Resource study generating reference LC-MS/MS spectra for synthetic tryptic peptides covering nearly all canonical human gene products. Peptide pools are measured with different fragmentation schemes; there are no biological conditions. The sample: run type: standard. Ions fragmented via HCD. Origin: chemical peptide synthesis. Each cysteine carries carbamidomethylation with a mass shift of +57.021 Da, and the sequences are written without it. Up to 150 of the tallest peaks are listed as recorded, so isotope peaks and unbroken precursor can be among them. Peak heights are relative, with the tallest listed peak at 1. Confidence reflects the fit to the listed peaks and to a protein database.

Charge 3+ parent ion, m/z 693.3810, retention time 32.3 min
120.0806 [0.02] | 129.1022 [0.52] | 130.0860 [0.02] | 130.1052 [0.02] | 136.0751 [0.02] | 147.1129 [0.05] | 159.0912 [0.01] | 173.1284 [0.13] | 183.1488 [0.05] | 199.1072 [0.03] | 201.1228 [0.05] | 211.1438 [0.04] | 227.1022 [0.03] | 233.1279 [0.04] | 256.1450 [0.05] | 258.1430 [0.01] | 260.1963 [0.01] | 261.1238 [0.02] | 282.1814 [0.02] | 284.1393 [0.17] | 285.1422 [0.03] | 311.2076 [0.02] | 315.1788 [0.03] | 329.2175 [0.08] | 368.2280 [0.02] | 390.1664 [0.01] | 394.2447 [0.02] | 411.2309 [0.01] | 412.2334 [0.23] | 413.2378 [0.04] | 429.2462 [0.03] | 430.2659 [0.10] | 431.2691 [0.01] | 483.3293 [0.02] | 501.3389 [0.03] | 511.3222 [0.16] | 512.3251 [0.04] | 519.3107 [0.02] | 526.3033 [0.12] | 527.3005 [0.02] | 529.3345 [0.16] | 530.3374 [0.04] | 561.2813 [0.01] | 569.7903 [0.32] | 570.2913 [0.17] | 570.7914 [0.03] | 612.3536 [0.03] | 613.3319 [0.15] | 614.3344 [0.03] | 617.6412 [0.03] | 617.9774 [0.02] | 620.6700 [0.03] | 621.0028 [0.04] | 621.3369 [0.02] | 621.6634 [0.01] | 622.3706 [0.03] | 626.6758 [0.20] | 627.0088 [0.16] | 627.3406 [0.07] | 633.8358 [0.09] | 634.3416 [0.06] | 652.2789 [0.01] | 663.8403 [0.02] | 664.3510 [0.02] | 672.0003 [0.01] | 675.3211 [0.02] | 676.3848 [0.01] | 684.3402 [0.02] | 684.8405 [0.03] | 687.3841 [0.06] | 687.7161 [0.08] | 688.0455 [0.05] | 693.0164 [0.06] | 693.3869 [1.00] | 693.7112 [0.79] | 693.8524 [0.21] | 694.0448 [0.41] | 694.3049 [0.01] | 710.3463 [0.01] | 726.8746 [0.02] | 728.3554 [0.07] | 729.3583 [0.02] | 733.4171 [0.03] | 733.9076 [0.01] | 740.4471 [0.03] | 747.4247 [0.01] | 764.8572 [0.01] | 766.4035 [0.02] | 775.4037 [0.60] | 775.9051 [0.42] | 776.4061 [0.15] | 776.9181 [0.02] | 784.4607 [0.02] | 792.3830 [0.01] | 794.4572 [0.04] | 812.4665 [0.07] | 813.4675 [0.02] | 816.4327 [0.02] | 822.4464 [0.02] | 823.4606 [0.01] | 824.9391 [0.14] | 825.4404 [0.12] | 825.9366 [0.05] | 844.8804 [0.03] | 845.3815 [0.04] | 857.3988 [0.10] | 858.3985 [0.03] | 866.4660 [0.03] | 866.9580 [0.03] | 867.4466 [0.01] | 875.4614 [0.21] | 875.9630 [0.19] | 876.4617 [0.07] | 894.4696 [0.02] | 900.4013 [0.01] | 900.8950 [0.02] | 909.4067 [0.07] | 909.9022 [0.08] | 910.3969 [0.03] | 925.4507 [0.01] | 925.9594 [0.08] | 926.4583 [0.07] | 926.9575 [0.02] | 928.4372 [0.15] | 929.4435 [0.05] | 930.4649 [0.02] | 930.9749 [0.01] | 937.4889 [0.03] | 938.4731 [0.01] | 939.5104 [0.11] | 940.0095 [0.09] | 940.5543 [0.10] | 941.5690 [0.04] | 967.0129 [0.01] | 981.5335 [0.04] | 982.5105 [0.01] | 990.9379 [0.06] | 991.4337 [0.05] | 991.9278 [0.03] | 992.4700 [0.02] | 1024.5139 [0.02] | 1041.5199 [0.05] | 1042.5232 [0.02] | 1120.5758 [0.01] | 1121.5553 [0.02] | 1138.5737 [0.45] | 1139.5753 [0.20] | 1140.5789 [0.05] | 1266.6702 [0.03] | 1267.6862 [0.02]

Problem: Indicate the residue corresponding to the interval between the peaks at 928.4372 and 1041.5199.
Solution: The interval measures 113.0827 and matches leucine or isoleucine (L/I), residue mass 113.0841.

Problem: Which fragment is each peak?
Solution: y1 (147.1129), y4 (429.2462), y5 (526.3033), y6 (613.3319), y7 (728.3554), y8 (857.3988), y9 (928.4372), y10 (1041.5199), y11 (1138.5737), y11^2 (569.7903), y12 (1266.6702), y12^2 (633.8358), y13^2 (726.8746), y14^2 (775.4037), y15^2 (824.9391), y16^2 (875.4614), y17^2 (939.5104), y17^3 (626.6758), b2 (201.1228), b3 (329.2175), b4 (430.2659), b5 (529.3345), b7 (812.4665), b8 (940.5543), b9^2 (519.3107), b14^2 (776.9181), y1-H2O (129.1022), y1-NH3 (130.0860), y2-NH3 (258.1430), y7-H2O (710.3463), y11-NH3 (1121.5553), y11-NH3^2 (561.2813), y14-H2O^2 (766.4035), b3-H2O (311.2076), b5-H2O (511.3222), b7-H2O (794.4572), a2 (173.1284), a5 (501.3389), p-H2O^3 (687.3841), internal PL-CO (183.1488), internal PL (211.1438), internal PW-CO (256.1450), internal PLA (282.1814), internal PW (284.1393), internal WK (315.1788), internal PWK (412.2334), internal PWKPL (622.3706), imm(W) (159.0912), y1-H2O 13C (130.1052), internal PW 13C (285.1422), internal PWK 13C (413.2378), b4 13C (431.2691), b5-H2O 13C (512.3251), b5 13C (530.3374), y11^2 13C (570.2913), y11^2 13C2 (570.7914), y6 13C (614.3344), y17^3 13C (627.0088), y17^3 13C2 (627.3406), y12^2 13C (634.3416), p-H2O^3 13C (687.7161), p-H2O^3 13C2 (688.0455), y7 13C (729.3583), y14^2 13C (775.9051), y14^2 13C2 (776.4061), b7 13C (813.4675), y15^2 13C (825.4404), y15^2 13C2 (825.9366), y8 13C (858.3985), y16^2 13C (875.9630), y16^2 13C2 (876.4617), y9 13C (929.4435), y17^2 13C (940.0095), y10 13C (1042.5232), y11 13C (1139.5753), y11 13C2 (1140.5789)

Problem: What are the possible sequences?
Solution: SLKTVPWKPLAEDSPPGQK
Confidence: 0.99
Competing matches: n/a